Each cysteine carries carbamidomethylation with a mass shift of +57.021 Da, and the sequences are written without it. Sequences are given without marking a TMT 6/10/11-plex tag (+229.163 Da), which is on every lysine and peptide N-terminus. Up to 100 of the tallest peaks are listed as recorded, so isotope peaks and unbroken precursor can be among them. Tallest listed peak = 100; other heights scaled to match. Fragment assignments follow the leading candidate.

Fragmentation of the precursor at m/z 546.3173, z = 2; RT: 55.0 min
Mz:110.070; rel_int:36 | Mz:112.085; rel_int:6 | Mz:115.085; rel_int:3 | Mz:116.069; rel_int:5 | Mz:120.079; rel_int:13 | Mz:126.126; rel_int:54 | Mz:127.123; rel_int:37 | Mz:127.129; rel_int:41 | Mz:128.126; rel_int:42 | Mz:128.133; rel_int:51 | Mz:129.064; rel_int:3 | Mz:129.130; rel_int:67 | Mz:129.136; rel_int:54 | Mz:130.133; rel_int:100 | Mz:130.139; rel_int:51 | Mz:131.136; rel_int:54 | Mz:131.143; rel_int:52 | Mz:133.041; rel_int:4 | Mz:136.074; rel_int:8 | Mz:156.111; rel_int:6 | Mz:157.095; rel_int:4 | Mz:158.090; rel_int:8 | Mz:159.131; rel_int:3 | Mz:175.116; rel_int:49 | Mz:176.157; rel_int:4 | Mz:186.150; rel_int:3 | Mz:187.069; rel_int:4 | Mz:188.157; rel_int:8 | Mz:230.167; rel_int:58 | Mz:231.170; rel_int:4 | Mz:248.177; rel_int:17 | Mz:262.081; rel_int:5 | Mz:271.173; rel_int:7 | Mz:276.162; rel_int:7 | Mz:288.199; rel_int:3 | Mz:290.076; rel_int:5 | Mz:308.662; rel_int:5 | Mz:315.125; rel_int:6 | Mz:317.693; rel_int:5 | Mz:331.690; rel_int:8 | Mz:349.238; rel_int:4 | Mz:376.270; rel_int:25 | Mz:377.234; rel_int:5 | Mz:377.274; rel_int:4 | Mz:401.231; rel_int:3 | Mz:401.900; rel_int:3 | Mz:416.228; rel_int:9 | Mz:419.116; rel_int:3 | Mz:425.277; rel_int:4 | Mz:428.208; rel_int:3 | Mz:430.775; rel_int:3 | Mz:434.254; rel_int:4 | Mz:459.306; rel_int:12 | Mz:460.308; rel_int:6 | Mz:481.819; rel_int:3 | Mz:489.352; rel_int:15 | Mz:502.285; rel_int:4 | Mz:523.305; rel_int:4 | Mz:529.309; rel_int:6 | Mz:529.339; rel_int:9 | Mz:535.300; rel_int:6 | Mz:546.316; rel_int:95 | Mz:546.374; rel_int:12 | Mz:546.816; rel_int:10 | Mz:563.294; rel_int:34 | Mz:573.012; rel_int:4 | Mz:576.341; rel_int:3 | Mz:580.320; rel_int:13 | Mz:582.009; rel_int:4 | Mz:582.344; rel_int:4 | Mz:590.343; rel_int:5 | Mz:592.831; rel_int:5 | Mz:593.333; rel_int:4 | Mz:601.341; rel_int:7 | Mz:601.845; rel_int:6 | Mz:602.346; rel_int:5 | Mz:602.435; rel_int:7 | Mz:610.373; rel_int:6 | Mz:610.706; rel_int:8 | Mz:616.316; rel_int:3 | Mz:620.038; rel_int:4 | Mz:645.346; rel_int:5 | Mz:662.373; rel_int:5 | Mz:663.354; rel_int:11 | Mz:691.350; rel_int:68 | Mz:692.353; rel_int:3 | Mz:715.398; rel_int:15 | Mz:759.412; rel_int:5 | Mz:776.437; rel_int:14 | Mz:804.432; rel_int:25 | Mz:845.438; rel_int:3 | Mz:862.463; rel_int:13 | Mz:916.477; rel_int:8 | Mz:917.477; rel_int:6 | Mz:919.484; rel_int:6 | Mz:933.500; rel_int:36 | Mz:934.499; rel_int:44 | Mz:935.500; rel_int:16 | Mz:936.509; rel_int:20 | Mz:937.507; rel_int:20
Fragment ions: [(112.085, "imm. R-NH3"), (120.079, "imm. F"), (126.126, "reporter"), (127.123, "reporter"), (127.129, "reporter"), (128.126, "reporter"), (128.133, "reporter"), (129.130, "reporter"), (129.136, "reporter"), (130.133, "reporter"), (130.139, "reporter"), (131.136, "reporter"), (131.143, "reporter"), (158.090, "y1-NH3+"), (175.116, "y1+"), (230.167, "cleaved tag"), (231.170, "cleaved tag isotope"), (271.173, "y2-NH3+"), (288.199, "y2+"), (315.125, "int GEQ"), (349.238, "a1+"), (377.234, "b1+"), (428.208, "int GEQI"), (434.254, "b2+"), (529.339, "y4+"), (535.300, "a3+"), (546.316, "precursor++"), (546.816, "precursor++ isotope"), (563.294, "b3+"), (663.354, "a4+"), (691.350, "b4+"), (692.353, "b4+ isotope"), (715.398, "y6+"), (776.437, "a5+"), (804.432, "b5+")]
Match: FGEQILR (0.99)
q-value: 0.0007
Protein match: Actin-related protein 6 (Actr6, A0A0R4J009)
Observed mass: 1090.620 Da

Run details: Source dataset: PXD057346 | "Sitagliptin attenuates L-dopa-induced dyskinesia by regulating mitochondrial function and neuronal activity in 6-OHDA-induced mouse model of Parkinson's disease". Organism: Mus musculus. Recorded for this sample: run type: fraction series; material: striatum; mixed conditions: vehicle + L-dopa and sitagliptin + L-dopa; fraction: fraction 01. Digestion: trypsin. Spectra from Orbitrap Exploris 240, fragmentation method HCD.